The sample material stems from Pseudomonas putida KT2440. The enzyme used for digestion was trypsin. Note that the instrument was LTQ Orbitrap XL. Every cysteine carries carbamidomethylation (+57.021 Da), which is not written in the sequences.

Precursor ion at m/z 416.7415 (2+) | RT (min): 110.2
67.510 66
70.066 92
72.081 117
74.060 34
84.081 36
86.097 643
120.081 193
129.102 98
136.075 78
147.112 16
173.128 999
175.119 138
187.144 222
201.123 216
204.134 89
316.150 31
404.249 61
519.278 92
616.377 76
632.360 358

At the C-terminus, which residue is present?
K = lysine.

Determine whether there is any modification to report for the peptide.
No, there is none to report.

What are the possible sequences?
#1 SIIDSLGK, probability 0.99

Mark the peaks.
173.128 → a(2)
86.097 → immonium L/I
632.360 → y(6)
201.123 → b(2)
129.102 → y(1)-H2O
519.278 → y(5)
204.134 → y(2)
404.249 → y(4)
84.081 → immonium K-NH3
316.150 → int. IDS
147.112 → y(1)

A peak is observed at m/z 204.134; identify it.
The ion y(2) gives the peak at m/z 204.134; it corresponds to the last 2 residues (GK), charge 1+.

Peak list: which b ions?
b2.

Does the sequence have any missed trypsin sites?
There are none.

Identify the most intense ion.
The peak at m/z 173.128 is a(2): the first 2 residues (SI), charge 1+, minus CO.